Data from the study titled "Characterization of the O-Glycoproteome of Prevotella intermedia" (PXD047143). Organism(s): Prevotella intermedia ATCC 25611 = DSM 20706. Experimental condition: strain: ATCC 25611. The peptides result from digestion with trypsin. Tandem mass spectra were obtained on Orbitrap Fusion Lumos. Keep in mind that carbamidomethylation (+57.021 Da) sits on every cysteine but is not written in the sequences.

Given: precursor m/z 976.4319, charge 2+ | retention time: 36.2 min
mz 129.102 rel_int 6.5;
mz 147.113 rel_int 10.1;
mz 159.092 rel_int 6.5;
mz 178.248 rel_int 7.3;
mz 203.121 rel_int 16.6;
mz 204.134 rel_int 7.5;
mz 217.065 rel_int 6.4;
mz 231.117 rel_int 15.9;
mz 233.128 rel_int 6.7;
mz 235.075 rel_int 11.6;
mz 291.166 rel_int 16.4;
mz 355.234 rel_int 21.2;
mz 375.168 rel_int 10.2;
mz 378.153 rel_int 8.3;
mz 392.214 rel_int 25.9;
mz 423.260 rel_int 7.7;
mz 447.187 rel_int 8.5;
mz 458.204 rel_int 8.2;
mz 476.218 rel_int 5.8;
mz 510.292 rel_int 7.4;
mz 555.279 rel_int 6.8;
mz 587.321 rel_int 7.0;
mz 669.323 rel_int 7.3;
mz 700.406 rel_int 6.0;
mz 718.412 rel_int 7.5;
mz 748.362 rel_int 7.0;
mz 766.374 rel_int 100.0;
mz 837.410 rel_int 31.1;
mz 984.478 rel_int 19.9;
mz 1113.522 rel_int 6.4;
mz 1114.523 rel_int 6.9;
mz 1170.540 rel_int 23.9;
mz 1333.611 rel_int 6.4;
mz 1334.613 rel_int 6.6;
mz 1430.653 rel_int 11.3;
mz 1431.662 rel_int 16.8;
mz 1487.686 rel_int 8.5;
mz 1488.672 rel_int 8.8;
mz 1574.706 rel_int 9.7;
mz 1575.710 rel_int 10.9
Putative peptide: VMM[+15.9949]SGPYGEFAPNYTSGK (prob. 98%)
PTMs: oxidation on M3; Theoretical neutral mass: 1950.8492 Da; Precursor error: +0.0 ppm; From protein: Na(+)-translocating NADH-quinone reductase subunit F (nqrF, A0A2A6EE71); Protein positions: 268-285
Identified fragments: y1 at 147.11, y2 at 204.13, y3 at 291.17, y4 at 392.21, y5 at 555.28, y6 at 669.32, y7 at 766.37, y8 at 837.41, y9 at 984.48, y10 at 1113.52, y11 at 1170.54, y12 at 1333.61, y13 at 1430.65, y14 at 1487.69, y15 at 1574.71, b2 at 231.12, b3 at 378.15, y1-H2O at 129.10, y7-H2O at 748.36, b5-CH4SO at 458.20, a2 at 203.12, M[+15.9949]S-H2O internal at 217.07, M[+15.9949]S internal at 235.08, PNY internal at 375.17, PYGE internal at 447.19, PNYT internal at 476.22, y10 iso1 at 1114.52, y12 iso1 at 1334.61, y13 iso1 at 1431.66, y15 iso1 at 1575.71